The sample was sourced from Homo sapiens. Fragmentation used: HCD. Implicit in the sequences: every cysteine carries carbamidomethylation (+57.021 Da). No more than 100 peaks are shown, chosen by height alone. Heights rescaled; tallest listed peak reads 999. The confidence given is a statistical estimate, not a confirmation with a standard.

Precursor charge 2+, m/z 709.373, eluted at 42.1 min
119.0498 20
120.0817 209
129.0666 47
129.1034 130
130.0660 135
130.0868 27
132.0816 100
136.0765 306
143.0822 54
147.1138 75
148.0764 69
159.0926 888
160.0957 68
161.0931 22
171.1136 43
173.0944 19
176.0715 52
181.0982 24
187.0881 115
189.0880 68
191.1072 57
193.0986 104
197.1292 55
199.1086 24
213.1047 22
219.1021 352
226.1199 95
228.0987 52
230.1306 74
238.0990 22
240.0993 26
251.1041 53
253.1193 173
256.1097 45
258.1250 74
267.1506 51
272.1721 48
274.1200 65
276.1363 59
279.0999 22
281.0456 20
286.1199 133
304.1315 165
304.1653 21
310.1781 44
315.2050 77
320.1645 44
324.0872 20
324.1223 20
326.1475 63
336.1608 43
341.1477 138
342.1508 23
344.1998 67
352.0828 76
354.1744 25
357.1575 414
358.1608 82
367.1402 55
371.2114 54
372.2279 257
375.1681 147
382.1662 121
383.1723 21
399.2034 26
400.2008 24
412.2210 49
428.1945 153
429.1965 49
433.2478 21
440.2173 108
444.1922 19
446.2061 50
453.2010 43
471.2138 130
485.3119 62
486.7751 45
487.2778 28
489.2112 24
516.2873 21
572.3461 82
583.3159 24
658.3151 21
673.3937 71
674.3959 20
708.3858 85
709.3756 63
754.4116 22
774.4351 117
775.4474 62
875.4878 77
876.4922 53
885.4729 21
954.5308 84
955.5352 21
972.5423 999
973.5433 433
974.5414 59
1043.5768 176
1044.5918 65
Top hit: TSWAPTTTSLGPAK
ID confidence: near certain
Molecular formula: C63H100N16O21 | Backbone bonds with an ion: 11 of 13 | Organism: Homo sapiens | Precursor neutral mass: 1416.731 Da | Residues the ladder does not order: T1-S2, P12-A13
Explained peaks:
mz,ion
972.5423,y10
159.0926,imm W
973.5433,y10 M+1
357.1575,b3-H2O
372.2279,y4
1043.5768,y11
428.1945,b4-H2O
375.1681,b3
129.1034,y1-H2O
774.4351,y8
226.1199,int. GPA
954.5308,y10-H2O
358.1608,b3-H2O M+1
572.3461,y6
315.2050,y3
875.4878,y9
147.1138,y1
258.1250,int. WA
230.1306,int. WA-CO
673.3937,y7
189.0880,b2
160.0957,imm W M+1
274.1200,int. SW
709.3756,precursor²⁺
485.3119,y5
974.5414,y10 M+2
876.4922,y9 M+1
446.2061,b4
429.1965,b4-H2O M+1
486.7751,y10²⁺
256.1097,int. SW-H2O
171.1136,int. LG
487.2778,y10²⁺ M+1
130.0868,y1-NH3
181.0982,int. PT-H2O
199.1086,int. PT
161.0931,a2
955.5352,y10-H2O M+1
674.3959,y7 M+1